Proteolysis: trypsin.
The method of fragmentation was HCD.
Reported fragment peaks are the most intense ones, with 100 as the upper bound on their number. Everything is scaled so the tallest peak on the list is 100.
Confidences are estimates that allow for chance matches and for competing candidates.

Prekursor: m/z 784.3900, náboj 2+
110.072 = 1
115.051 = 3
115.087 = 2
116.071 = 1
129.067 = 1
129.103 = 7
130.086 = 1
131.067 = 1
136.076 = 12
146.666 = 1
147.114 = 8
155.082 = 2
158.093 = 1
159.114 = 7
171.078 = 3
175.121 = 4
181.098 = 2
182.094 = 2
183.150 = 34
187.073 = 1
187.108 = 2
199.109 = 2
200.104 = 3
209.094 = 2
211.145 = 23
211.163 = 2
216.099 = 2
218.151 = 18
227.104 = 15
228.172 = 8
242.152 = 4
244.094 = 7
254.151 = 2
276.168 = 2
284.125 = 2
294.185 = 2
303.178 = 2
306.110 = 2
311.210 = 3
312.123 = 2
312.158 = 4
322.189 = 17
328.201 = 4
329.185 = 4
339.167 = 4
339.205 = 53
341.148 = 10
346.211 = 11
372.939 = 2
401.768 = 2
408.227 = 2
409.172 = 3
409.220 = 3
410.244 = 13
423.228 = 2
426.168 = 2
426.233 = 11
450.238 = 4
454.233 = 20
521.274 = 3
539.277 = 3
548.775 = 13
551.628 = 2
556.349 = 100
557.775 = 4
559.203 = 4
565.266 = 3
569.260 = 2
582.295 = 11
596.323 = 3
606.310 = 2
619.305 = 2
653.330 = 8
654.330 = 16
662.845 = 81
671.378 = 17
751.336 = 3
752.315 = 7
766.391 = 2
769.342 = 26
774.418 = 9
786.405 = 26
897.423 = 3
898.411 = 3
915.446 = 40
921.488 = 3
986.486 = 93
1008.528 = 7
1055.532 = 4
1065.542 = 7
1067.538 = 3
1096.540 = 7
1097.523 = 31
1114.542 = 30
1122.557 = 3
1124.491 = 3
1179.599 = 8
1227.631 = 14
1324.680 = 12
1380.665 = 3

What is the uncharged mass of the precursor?
1566.765 Da. Working: subtract the proton mass 1.00728 from the m/z, then multiply by 2.

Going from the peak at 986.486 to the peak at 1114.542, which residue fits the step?
Gap of 128.056 observed, consistent with residue mass 128.059 for glutamine (Q).

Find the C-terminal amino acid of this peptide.
Lysine [K].

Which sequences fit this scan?
1) [Carbamyl]-AEPLQAEDDPLQAK, 99%

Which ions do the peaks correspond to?
147.114	y1
218.151	y2
346.211	y3
556.349	y5
671.378	y6
786.405	y7
915.446	y8
986.486	y9
1114.542	y10
557.775	y10++
1227.631	y11
1324.680	y12
662.845	y12++
115.051	b1
244.094	b2
341.148	b3
454.233	b4
582.295	b5
653.330	b6
129.103	y1-H2O
130.086	y1-NH3
328.201	y3-H2O
329.185	y3-NH3
1096.540	y10-H2O
1097.523	y10-NH3
548.775	y10-H2O++
654.330	y12-NH3++
565.266	b5-NH3
216.099	a2
183.150	internal PL-CO
199.109	internal EP-CO
200.104	internal QA
209.094	internal EP-H2O
211.145	internal PL
227.104	internal EP
242.152	internal LQ
339.205	internal PLQ
410.244	internal PLQA

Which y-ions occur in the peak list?
y1, y2, y3, y5, y6, y7, y8, y9, y10, y11 and y12.

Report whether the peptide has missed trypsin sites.
Zero missed sites.